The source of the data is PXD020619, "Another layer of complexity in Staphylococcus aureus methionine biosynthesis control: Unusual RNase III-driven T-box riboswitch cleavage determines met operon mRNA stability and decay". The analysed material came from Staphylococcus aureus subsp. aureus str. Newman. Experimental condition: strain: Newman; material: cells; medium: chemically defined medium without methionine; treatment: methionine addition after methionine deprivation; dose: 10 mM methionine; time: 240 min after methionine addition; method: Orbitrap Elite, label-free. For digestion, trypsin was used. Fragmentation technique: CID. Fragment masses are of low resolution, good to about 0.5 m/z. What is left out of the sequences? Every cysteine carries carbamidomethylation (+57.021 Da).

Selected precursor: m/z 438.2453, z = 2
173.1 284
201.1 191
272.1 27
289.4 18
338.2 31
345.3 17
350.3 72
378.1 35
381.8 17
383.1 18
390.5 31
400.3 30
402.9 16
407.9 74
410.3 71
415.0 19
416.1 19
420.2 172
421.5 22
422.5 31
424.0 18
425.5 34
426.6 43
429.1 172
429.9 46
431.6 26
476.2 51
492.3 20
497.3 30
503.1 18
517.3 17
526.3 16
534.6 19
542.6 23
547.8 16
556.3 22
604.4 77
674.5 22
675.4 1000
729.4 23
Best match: SIAQSIEK
Match confidence: good, 95%
PTMs: none | From protein: Phage head protein (NWMN_1019, A0A0H3K861) | Position in protein: 158-165 | Protein's organism: Staphylococcus aureus | Precursor neutral mass: 874.476 Da
Fragment ions: a2+ (173.1), b2+ (201.1), b3+ (272.1), y6++ (338.2), b4+ (400.3), precursor-H2O++ (429.1), y4+ (476.2), y5+ (604.4), y6+ (675.4), b7+ (729.4)